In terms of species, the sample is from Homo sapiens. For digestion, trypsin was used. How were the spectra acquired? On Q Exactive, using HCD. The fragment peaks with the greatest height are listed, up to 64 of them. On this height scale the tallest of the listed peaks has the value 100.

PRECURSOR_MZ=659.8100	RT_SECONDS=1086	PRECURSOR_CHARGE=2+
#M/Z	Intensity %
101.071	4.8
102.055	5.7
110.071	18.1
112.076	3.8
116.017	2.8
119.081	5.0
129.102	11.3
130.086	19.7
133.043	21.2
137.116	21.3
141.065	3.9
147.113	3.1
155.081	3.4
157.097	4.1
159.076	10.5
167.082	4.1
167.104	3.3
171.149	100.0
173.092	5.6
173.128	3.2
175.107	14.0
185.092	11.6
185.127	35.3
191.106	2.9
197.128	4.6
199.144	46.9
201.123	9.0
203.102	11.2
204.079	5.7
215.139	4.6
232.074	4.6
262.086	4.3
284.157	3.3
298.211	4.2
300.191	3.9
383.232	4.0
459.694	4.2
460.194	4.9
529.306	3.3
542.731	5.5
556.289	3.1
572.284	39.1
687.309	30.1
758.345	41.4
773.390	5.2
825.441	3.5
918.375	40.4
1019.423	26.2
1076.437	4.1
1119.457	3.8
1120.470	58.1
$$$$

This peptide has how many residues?
11 residues long.

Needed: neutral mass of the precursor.
Subtract 1.00728 from the m/z and multiply the result by 2: 1317.605 Da.

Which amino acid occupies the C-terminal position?
R, arginine.

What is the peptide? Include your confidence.
VVTTC[+57.0215]ADC[+57.0215]NLR[+10.0083] (confident)

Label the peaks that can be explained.
133.043 (immonium C(cam)), 171.149 (a2), 173.128 (int. VT-CO), 175.107 (int. TT-CO), 185.092 (int. TT-H2O), 185.127 (y1), 199.144 (b2), 201.123 (int. VT), 203.102 (int. TT), 204.079 (int. C[+57.0215]A-CO), 232.074 (int. C[+57.0215]A), 262.086 (int. TC[+57.0215]), 298.211 (y2), 300.191 (b3), 383.232 (b4-H2O), 459.694 (y7++), 460.194 (y7++ isotope), 572.284 (y4), 687.309 (y5), 758.345 (y6), 918.375 (y7), 1019.423 (y8), 1120.470 (y9)

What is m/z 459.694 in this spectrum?
The annotation at m/z 459.694 is y7++, which stands for the last 7 residues (CADCNLR), charge 2+.

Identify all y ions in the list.
y1, y2, y4, y5, y6, y7, y8 and y9.

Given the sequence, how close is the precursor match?
The error is +0.7 ppm relative to the theoretical m/z of 659.8095.